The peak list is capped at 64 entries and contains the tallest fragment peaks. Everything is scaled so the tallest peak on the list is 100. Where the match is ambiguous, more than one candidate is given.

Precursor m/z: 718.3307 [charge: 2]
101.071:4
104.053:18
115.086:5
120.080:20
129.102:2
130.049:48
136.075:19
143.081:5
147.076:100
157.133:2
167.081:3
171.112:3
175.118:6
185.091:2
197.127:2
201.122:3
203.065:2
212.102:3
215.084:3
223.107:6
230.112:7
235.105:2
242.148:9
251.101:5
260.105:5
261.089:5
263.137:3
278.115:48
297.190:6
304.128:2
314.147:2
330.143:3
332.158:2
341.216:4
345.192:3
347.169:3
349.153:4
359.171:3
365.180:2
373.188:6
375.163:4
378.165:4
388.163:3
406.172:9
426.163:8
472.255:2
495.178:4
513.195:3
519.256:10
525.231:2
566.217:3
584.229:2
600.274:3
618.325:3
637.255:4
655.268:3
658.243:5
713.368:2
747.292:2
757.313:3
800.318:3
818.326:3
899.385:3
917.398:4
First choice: AASYFDYVIGAMQ (prob. 99%)
Monoisotopic mass: 1434.6490 Da; Mass error: -1.5 ppm; Cleavage: one end was not made by the enzyme; Residues whose order the peaks leave open: Y4-D6
Identified fragments:
imm. Q 101.071
imm. M 104.053
a2 115.086
imm. F 120.080
y1-NH3 130.049
imm. Y 136.075
b2 143.081
y1 147.076
internal IG 171.112
b3-H2O 212.102
internal SY-CO 223.107
b3 230.112
internal IGA 242.148
internal SY 251.101
y2-H2O 260.105
y2-NH3 261.089
internal YV 263.137
y2 278.115
internal VIGA 341.216
y3 349.153
internal IGAM 373.188
b4-H2O 375.163
internal DYV 378.165
y4-H2O 388.163
y4 406.172
internal YFD 426.163
internal SYFD 513.195
y5 519.256
internal FDYV 525.231
y6 618.325
b6-H2O 637.255
b6 655.268
b7-H2O 800.318
b7 818.326
b8-H2O 899.385
b8 917.398

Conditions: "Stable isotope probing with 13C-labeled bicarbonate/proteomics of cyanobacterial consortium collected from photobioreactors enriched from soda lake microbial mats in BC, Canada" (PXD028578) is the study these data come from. The sample analysed here came from Phormidium sp. OSCR. Cell pellets lysed in SDT buffer with bead beating and heating; FASP tryptic digestion; nanoLC on 50 cm PepMap C18 column, 260 min gradient, Q Exactive Plus Orbitrap; 13C/12C of peptides by Calis-p. Recorded for this sample: material: cell pellet; treatment: 13C-bicarbonate (2% 13C); setting: stirred photobioreactor, 16:8 h light:dark. Proteins were proteolysed with trypsin. Acquired with HCD fragmentation.